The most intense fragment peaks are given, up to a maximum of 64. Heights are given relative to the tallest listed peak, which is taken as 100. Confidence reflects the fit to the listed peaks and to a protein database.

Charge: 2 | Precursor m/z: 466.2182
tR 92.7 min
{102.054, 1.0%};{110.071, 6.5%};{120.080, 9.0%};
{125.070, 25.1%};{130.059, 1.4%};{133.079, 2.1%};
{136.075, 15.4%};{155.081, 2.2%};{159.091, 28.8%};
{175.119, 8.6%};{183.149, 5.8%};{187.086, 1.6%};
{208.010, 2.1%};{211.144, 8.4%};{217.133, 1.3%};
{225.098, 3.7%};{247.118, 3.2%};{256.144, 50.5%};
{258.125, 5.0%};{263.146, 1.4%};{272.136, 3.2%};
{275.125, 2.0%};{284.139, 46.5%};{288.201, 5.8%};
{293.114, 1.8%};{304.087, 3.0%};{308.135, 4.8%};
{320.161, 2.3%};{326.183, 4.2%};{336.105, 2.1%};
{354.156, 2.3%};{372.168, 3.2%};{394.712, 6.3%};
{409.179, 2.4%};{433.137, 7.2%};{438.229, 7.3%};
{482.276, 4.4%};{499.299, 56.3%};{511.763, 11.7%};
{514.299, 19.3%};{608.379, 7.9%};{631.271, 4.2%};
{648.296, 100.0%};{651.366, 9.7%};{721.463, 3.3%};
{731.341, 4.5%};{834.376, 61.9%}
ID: PWC(mmts)PINR
Confidence: 45%
Other candidates: PWC(mmts)PLNR - 45%
Leucine and isoleucine cannot be told apart here.
Measured neutral mass: 930.422 Da
Identified fragments for the first candidate: 159.091 is immonium W; 175.119 is y1; 183.149 is int(PI-CO); 211.144 is int(PI); 256.144 is a2; 272.136 is y2-NH3; 284.139 is b2; 409.179 is y6-NH3++; 433.137 is b3; 482.276 is y4-NH3; 499.299 is y4; 631.271 is y5-NH3; 648.296 is y5; 834.376 is y6

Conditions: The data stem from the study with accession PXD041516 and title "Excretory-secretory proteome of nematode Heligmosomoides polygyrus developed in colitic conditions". The sample was prepared from Heligmosomoides polygyrus bakeri. The sample was digested using trypsin. Measurements were performed with LTQ Orbitrap Elite as the instrument.